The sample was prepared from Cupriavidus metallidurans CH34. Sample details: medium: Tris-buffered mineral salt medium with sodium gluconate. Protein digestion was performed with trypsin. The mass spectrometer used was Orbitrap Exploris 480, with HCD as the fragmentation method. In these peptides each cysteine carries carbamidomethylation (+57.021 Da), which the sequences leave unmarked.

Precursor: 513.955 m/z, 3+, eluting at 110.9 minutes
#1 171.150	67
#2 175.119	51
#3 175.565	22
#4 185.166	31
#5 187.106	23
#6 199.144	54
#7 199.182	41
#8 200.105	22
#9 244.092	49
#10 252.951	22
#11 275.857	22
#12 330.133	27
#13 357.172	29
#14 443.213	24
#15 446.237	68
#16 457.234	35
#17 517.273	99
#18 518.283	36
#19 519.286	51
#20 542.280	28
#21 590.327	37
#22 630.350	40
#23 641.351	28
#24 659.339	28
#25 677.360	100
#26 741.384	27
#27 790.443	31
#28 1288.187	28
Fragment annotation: 175.119 (y1); 446.237 (y4); 517.273 (y5); 630.350 (y6); 244.092 (b2); 357.172 (b3); 741.384 (y7-NH3)
Match: NELVLAAAQIAGVDR (90%)
Modified residues: none | Calculated mass: 1538.8417 Da | Matched intensity: 32% | Taxon: Cupriavidus metallidurans | Observed mass: 1538.843 Da